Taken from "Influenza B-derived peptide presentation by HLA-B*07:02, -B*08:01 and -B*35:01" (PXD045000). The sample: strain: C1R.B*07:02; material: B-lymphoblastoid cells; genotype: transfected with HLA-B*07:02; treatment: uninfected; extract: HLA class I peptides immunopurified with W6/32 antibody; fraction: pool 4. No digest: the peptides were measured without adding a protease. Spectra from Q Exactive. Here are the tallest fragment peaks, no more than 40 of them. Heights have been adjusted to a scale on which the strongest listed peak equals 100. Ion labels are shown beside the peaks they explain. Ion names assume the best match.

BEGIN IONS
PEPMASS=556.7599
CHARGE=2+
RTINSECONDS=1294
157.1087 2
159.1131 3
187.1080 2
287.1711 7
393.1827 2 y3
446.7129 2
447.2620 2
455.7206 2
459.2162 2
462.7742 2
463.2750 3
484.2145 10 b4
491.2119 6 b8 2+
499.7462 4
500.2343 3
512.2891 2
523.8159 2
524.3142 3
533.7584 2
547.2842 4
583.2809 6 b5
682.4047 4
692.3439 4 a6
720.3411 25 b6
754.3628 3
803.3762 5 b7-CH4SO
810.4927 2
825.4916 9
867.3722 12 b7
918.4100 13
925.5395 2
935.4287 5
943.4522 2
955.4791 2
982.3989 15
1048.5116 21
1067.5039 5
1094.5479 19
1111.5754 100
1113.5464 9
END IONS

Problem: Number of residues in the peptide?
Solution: The peptide is 9 residues long.

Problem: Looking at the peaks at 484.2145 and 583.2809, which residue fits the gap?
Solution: Between the peaks lies a gap of 99.0664, matching valine (V), for which the residue mass is 99.0684.

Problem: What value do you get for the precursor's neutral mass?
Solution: 1111.505 Da, where the mass equals 2 times (m/z − 1.00728).

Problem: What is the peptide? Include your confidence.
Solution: RPDDVHM[+15.9949]NI
Reliability: 99%
Lower-ranked matches: none in contention

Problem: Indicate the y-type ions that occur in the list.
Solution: y3.

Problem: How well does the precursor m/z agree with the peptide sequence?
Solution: Theoretical m/z = 556.7613, thus error = -2.5 ppm.

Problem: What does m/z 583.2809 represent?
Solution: The peak at m/z 583.2809 comes from b5, that is, the first 5 residues (RPDDV), charge 1+.

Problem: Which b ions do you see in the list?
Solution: b4, b5, b6, b7 and b8.